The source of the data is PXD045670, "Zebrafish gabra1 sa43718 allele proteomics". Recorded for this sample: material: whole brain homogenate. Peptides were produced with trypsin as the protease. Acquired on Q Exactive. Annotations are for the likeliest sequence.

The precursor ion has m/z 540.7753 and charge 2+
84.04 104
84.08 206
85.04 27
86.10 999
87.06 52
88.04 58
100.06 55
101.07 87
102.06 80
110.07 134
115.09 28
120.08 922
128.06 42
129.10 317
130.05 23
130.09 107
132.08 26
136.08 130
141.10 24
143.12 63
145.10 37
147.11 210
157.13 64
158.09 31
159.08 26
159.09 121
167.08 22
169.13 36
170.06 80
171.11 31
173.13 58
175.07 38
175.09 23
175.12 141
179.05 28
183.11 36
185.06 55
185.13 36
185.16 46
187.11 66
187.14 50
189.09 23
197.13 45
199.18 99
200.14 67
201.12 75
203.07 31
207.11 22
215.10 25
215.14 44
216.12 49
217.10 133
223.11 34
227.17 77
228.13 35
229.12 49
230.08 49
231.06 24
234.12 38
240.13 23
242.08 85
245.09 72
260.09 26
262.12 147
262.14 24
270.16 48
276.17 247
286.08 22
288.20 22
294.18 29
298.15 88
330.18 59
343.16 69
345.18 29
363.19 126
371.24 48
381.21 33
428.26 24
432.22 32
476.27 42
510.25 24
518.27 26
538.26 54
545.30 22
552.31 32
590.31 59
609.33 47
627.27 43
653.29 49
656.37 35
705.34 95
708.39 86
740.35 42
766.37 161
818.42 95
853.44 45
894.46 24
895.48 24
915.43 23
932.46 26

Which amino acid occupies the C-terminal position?
Arginine, written R.

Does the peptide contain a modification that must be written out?
Nope.

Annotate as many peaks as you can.
ion	m/z
immonium K-NH3	84.08
immonium L/I	86.10
immonium D	88.04
immonium F	120.08
y1-NH3	158.09
immonium W	159.09
y1	175.12
y2	276.17
b2-NH3	298.15
y4	538.26
y5	653.29
y6	766.37
y7	894.46
y7 isotope	895.48

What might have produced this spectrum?
- WKIDFDTR (95%)
Looks chimeric with: FNIDNITDK/2 at m/z 540.27, with y1 147.11, b2 262.12, y2 262.14, y3 363.19, y4 476.27, y5 590.31, y6 705.34, y7 818.42, y8 932.46